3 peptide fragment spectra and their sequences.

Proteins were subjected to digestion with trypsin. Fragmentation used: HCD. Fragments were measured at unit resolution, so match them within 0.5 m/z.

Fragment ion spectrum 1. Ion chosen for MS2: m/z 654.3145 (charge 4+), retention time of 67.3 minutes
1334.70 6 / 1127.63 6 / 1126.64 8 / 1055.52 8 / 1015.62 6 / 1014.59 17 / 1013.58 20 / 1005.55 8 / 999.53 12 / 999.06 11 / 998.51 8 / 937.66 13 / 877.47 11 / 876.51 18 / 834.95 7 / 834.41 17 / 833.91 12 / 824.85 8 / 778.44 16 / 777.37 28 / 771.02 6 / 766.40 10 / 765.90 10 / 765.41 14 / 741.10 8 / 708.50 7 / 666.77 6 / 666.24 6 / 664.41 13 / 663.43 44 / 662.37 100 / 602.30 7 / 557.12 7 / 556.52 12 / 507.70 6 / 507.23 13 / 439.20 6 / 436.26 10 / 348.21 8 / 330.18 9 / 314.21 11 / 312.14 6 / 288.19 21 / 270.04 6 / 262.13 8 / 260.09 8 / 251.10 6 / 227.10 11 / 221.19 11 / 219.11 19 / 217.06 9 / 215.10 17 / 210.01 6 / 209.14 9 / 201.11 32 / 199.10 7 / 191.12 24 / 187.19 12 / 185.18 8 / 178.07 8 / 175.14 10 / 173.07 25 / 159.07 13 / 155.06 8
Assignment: GTFAELSELHC(cam)DKLHVDPENFR
Reliability: high
Formula: C114H172N32O37S
Monoisotopic mass: 2613.2282 Da
Order not fixed by the main ion series: G1-T2, F3-L6, S7-L9, H10-K13, P18-E19, N20-F21
Assignments: b2 159.07; y1 175.14; b3-H2O 288.19; y3 436.26; y8^2+ 507.23; y13^3+ 556.52; b6-NH3 602.30; y5 662.37; y5 M+1 663.43; y16^3+ 666.24; y12^2+ or b20^3+ 765.41; y6 777.37; y6 M+1 778.44; y13^2+ 833.91; y7 876.51; y7 M+1 877.47; y16^2+ 998.51; y8 1013.58; y9 1126.64; y9 M+1 1127.63

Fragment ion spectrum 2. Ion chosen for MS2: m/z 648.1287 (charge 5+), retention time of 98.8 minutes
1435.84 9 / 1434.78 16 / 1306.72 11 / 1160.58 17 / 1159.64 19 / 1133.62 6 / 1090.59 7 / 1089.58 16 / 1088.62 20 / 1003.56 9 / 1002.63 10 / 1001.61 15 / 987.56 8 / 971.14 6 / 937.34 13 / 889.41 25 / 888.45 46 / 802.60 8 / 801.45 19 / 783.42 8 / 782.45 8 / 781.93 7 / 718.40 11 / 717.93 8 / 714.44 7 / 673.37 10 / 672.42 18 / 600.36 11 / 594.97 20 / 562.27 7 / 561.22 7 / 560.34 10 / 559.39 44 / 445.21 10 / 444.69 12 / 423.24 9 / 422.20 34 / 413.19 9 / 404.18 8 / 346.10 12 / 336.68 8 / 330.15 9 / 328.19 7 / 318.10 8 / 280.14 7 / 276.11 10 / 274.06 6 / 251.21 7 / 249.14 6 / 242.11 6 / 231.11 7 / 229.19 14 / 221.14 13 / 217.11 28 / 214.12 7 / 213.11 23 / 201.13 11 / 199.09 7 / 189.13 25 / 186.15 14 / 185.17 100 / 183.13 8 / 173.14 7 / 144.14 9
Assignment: VLDTFSEGLKQLDDLKGAFASLSELHC(cam)DK
Reliability: high
Formula: C142H226N36O48S
Monoisotopic mass: 3235.6071 Da
Order not fixed by the main ion series: V1-L2, T4-L15, G17-A18, C27-K29
Assignments: a2 185.17; b2 213.11; y4^2+ 280.14; b3 328.19; y5^2+ 336.68; y3-H2O 404.18; y3 422.20; y3 M+1 423.24; y7^2+ 444.69; y4 559.39; y4 M+1 560.34; y5 672.42; y5 M+1 673.37; y13^2+ 717.93; y14^2+ 781.93; y6 801.45; y6 M+1 802.60; y7 888.45; y7 M+1 889.41; y8 1001.61; y8 M+1 1002.63; y9 1088.62; y9 M+1 1089.58; y10 1159.64; y10 M+1 1160.58; y11 1306.72; y13 1434.78; y13 M+1 1435.84

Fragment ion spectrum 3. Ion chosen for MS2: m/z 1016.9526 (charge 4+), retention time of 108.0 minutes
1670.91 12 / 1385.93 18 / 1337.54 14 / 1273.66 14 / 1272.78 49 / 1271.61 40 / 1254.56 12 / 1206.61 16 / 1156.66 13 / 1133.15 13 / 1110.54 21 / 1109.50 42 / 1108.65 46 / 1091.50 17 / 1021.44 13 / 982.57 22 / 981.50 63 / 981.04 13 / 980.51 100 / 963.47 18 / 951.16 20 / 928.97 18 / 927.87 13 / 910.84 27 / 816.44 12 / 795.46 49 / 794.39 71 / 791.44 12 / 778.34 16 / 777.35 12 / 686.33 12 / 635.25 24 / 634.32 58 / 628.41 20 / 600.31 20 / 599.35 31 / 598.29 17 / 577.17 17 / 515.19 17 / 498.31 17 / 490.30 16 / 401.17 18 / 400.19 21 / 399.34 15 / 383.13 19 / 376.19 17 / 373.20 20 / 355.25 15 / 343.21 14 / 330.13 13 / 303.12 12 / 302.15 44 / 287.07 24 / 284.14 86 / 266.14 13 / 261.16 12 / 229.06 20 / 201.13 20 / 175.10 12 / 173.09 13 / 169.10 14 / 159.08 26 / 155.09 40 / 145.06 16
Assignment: ATEVPVSWESFNNGDC(cam)FILDLGNDIYQWC(cam)GSNSNR
Reliability: fairly high
Formula: C176H254N48O60S2
Monoisotopic mass: 4063.7741 Da
Order not fixed by the main ion series: A1-T2, V6-L21, G22-I25, G30-S31, S33-N34
Assignments: y2^2+ or a2 145.06; b2-H2O 155.09; W immonium 159.08; b2 173.09; y1 175.10; b4^2+ 201.13; b3-H2O 284.14; b3 302.15; y3 376.19; y4 490.30; b5 498.31; y6 634.32; y6 M+1 635.25; y7-NH3 777.35; y7 794.39; y8-NH3 963.47; y8 980.51; y9-NH3 1091.50; y9 1108.65; y10-NH3 1254.56; y10 1271.61; y14 1670.91